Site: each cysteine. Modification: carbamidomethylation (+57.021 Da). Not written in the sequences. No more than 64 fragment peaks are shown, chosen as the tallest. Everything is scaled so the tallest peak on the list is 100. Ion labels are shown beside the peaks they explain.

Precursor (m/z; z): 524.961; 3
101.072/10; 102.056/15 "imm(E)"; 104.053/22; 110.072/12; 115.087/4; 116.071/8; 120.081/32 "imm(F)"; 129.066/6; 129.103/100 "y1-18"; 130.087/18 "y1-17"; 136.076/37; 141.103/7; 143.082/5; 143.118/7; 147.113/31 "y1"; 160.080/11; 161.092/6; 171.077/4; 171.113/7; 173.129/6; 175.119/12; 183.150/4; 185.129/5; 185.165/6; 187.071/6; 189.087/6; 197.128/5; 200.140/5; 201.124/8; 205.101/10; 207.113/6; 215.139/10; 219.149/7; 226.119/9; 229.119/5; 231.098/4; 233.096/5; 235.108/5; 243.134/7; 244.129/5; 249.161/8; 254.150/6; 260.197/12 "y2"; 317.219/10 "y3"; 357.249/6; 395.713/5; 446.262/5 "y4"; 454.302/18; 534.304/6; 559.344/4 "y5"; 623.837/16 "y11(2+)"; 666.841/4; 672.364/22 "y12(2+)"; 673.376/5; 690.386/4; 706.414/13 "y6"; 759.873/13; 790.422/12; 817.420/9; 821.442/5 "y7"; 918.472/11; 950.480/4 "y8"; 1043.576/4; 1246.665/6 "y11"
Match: KTPPAKEDFLEGLK
Estimated confidence: very high, 99%
Also possible: -
Chemical formula: C72H117N17O22
Explained intensity: 43%
From protein: Myosin-2 essential light chain-like (LOC116306524, A0A6P8J4P7)
Neutral mass: 1571.861 Da
Order not fixed by the main ion series: K1-T2, P4-K6

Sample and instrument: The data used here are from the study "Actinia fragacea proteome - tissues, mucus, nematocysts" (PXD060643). The sample is from Actinia fragacea. Recorded for this sample: extract: SDT buffer protein extract, trypsin digest. Enzyme: trypsin. Acquisition: HCD on Q Exactive HF.